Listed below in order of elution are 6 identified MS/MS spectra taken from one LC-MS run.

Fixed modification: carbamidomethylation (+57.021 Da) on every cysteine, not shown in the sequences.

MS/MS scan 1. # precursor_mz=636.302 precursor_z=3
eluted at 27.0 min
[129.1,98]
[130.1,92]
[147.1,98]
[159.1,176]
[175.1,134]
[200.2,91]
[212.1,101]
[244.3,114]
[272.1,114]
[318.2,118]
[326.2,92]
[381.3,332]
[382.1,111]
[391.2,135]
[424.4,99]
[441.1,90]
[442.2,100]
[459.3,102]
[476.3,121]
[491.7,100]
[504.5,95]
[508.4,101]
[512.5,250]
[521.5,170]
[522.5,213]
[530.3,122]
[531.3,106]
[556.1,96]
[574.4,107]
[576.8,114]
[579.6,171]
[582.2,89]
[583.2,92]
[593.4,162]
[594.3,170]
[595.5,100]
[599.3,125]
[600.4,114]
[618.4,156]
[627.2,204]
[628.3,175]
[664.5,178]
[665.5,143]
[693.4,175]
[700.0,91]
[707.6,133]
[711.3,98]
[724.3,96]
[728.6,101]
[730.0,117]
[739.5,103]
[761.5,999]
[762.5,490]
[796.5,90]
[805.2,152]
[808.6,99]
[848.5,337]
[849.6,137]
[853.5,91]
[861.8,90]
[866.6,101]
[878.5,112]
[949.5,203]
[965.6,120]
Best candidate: ASEGNASVNQTSPAASYPR, 0.99
Bonds covered: 10 of 18; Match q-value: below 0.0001
Peak annotations: {"y7": 761.5, "y7 M+1": 762.5, "y8": 848.5, "y7^2": 381.3, "y4": 522.5, "y9": 949.5, "y6": 664.5, "b2": 159.1, "b15^2": 693.4, "y5": 593.4, "y8 M+1": 849.6, "y1": 175.1, "b7-18": 599.3, "b6 or b11^2": 530.3, "y2": 272.1, "b5": 459.3, "b5-17": 442.2}

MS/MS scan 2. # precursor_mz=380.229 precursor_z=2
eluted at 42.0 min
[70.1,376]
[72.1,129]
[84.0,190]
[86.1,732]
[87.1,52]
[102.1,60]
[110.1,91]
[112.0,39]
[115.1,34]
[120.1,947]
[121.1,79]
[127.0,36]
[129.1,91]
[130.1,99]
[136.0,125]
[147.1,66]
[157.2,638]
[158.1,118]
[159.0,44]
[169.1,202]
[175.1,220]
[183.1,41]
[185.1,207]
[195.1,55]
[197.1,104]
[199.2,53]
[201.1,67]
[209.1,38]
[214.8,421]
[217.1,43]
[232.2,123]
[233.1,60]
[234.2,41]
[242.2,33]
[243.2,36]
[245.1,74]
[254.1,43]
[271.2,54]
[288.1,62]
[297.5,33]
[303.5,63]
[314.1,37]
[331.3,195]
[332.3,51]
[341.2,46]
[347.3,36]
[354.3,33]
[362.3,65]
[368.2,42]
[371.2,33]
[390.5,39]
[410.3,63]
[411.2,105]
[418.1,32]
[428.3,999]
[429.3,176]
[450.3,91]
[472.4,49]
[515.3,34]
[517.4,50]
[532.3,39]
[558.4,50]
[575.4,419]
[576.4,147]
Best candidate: ALFPVGR, 0.98
Bonds covered: 5 of 6; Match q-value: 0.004
Peak annotations: {"y4": 428.3, "immonium F": 120.1, "immonium L/I": 86.1, "a2": 157.2, "y4^2": 214.8, "y5": 575.4, "immonium P": 70.1, "y1": 175.1, "b2": 185.1, "y3": 331.3, "b4": 429.3, "y5 M+1": 576.4, "immonium V": 72.1, "y2": 232.2, "b4-18 or y4-17": 411.2, "b3": 332.3, "y5-17": 558.4}

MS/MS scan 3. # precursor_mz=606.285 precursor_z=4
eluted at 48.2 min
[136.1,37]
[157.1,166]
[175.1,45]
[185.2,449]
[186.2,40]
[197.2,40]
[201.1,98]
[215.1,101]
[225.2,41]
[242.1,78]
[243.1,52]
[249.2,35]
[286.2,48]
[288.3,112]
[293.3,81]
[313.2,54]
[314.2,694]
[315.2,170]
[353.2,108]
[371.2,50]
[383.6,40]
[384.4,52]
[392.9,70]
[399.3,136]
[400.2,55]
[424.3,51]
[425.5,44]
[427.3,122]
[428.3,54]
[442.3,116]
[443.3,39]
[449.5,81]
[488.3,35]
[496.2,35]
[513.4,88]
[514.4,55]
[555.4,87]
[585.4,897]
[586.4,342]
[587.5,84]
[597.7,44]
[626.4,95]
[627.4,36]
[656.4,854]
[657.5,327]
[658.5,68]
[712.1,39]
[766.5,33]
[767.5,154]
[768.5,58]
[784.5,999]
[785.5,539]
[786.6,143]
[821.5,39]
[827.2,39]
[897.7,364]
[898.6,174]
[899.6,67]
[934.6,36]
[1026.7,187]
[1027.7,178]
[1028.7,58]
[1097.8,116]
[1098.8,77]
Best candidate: YFQAFLTESGSQAAAHSAEHGGR, 0.90
Bonds covered: 4 of 22; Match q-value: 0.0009
Peak annotations: {"y1-18": 157.1, "y16-18^2": 767.5, "y2-17": 215.1, "y6": 626.4, "y5": 555.4, "b2-18": 293.3, "y1": 175.1, "y17^2": 827.2, "b18^2": 934.6, "y6 M+1": 627.4}

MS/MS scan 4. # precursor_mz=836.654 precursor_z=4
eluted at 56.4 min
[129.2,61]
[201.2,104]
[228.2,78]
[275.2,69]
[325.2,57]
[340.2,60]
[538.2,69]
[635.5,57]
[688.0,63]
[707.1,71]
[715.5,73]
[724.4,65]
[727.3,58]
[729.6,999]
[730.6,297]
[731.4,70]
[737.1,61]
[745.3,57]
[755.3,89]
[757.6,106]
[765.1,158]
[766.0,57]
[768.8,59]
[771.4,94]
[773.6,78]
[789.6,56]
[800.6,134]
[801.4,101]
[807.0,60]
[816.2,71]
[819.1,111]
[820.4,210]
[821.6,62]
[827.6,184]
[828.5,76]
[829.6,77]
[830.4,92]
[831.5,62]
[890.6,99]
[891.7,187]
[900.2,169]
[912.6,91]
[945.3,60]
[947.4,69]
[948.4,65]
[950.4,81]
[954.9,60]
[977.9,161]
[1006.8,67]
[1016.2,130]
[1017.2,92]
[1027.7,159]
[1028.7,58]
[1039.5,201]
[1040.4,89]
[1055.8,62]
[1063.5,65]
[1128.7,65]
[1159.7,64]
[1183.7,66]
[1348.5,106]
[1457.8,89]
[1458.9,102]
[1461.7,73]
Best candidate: GQEKDDFPLEDTAVQAAAPPSAGASPSASSADKK, 0.90
Bonds covered: 8 of 33; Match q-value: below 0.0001
Peak annotations: {"b7": 820.4, "y10": 977.9, "y17^2": 765.1, "y18^2": 800.6, "y9": 890.6, "y16": 1457.8, "b14^2": 773.6, "y1-18": 129.2, "y6": 635.5}

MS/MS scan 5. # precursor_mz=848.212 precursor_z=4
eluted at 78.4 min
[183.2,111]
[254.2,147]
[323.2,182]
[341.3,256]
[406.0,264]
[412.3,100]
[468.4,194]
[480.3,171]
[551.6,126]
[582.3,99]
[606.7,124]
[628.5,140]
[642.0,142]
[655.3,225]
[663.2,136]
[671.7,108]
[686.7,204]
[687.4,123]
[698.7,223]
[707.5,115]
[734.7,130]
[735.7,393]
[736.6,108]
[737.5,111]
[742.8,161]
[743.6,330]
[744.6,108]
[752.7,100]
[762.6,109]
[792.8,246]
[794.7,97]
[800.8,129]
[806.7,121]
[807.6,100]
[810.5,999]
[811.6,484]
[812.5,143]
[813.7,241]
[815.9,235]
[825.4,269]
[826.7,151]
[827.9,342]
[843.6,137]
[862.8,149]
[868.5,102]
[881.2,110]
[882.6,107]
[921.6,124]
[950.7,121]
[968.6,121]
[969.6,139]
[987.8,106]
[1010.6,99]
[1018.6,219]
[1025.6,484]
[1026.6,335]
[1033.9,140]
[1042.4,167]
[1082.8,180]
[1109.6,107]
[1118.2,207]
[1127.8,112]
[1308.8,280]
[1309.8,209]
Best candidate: LPPASVIAHQLGASAAVSAPGVSPSVGSAPSASPPVR, 0.90
Bonds covered: 10 of 36; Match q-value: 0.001
Peak annotations: {"y8": 810.5, "y8 M+1": 811.6, "y11": 1025.6, "y11 M+1": 1026.6, "y14": 1308.8, "y18^2": 825.4, "y8^2": 406.0, "b17^2": 792.8, "y15^2 or b15-18^2": 698.7, "y14 M+1": 1309.8, "y4": 468.4, "b13^2": 628.5, "y10-18": 950.7, "y10": 968.6, "b15^2": 707.5, "b11": 1127.8, "a2": 183.2, "b9-18": 868.5}

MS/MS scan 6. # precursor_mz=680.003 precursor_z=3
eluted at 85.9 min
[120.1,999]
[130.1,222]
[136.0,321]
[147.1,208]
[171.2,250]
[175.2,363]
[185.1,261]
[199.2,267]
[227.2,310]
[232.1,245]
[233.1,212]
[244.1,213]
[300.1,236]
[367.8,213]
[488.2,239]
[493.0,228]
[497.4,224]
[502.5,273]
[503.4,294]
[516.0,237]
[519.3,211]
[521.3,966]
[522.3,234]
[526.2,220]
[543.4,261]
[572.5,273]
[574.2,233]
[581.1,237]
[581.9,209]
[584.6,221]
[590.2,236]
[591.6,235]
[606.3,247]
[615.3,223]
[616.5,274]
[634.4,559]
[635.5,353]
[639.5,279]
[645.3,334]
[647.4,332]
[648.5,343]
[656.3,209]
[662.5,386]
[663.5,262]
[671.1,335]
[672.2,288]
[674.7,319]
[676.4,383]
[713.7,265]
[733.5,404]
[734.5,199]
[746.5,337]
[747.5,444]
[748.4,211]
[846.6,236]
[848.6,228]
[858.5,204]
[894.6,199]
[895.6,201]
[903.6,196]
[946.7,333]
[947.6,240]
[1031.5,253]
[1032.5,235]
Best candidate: VVDAQCSAAELFLLSSDGR, 0.99
Bonds covered: 9 of 18; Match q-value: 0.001
Peak annotations: {"immonium F": 120.1, "y5": 521.3, "y6": 634.4, "y7": 747.5, "y1": 175.2, "b2": 199.2, "b10": 1031.5, "a2": 171.2, "y2": 232.1, "b16^2": 846.6, "y5 M+1": 522.3, "y7 M+1": 748.4, "b6-17": 656.3, "y8": 894.6}

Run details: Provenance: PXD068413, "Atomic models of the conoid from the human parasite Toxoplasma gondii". This one is from Toxoplasma gondii. The peptides come from proteins digested with trypsin. The spectra were recorded on Orbitrap Eclipse. Fragment masses are of low resolution, good to about 0.5 m/z.